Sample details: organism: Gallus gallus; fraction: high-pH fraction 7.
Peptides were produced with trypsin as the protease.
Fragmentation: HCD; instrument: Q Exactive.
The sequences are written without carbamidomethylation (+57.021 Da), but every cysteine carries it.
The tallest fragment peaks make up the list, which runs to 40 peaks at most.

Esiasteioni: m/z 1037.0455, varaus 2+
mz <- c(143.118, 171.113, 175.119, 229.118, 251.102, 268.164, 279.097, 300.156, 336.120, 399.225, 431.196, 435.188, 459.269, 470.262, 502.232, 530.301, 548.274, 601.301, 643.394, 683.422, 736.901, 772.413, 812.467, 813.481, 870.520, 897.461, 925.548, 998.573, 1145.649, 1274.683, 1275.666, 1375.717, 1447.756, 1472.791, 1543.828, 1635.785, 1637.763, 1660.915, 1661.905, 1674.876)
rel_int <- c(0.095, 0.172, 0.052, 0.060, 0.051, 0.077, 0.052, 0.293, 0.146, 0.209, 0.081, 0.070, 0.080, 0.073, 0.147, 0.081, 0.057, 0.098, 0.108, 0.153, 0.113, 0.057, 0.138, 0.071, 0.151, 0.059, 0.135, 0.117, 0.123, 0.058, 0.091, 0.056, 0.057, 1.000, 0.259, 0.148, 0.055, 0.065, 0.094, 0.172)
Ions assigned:
y1: 175.12
y4: 459.27
y5: 530.30
y6: 643.39
y8: 813.48
y9: 870.52
y10: 998.57
y11: 1145.65
y12: 1274.68
y13: 1375.72
y14: 1472.79
y14++: 736.90
y15: 1543.83
y15++: 772.41
y16: 1674.88
b2: 171.11
b3: 300.16
b4: 399.23
b6: 601.30
a2: 143.12
int(VE): 229.12
int(EVMA): 431.20
Call: AVEVMAPTEFQGAVIAGINR
ID confidence: very high, 99%
PTMs: none | Molecular formula: C91H149N25O28S | Theoretical neutral mass: 2072.0725 Da | Mass error: +1.9 ppm | Backbone bonds with an ion: 15 of 19 | Protein: Elongation factor G, mitochondrial (GFM1, F1P0J0) | Position in protein: 638-657 | Taxon: Gallus gallus | Observed mass: 2072.076 Da | Cleavage: one end was not made by the enzyme | Order taken from the database: A1-V2, A13-V14, G17-N19